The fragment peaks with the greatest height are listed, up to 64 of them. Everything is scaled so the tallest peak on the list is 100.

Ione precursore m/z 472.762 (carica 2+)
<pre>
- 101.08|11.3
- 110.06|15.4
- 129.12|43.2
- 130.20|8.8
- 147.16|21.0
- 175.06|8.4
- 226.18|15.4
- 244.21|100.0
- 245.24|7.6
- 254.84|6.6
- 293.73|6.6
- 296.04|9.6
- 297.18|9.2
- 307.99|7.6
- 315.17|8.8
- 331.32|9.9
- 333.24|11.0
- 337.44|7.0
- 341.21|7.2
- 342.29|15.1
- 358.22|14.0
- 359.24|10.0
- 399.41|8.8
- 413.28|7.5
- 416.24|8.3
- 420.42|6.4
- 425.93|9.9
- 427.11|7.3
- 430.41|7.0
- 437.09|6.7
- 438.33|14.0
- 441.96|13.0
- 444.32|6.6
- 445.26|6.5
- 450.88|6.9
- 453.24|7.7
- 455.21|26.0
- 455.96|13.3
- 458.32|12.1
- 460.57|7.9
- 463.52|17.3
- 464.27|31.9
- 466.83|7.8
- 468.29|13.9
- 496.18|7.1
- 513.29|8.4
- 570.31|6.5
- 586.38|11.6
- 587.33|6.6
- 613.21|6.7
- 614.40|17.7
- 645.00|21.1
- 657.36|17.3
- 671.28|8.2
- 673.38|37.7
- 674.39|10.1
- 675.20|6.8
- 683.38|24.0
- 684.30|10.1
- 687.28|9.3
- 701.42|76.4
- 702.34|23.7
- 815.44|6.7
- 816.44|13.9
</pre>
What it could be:
- SRSTTPAPK (confident)
Chemical formula: C39H69N13O14; Monoisotopic mass: 943.5087 Da; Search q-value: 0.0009; Order not shown by the fragments: S1-R2, T5-P6, A7-P8
Peak labels: 129.12 -> y1-H2O; 147.16 -> y1; 226.18 -> b2-H2O or y2-H2O; 244.21 -> y2 or b2; 315.17 -> y3; 331.32 -> b3; 513.29 -> y5; 614.40 -> y6; 673.38 -> a7; 683.38 -> b7-H2O or y7-H2O; 701.42 -> y7; 702.34 -> y7 iso1

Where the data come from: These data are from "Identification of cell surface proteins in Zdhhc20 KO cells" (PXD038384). organism=Mus musculus. Sample details: material: pancreatic cancer cells; genotype: wild type (parental); extract: cell surface biotinylation enrichment. Cleaved with trypsin. The instrument was Orbitrap Fusion Lumos, and the fragmentation method was HCD. Fragment m/z values are accurate only to about 0.5.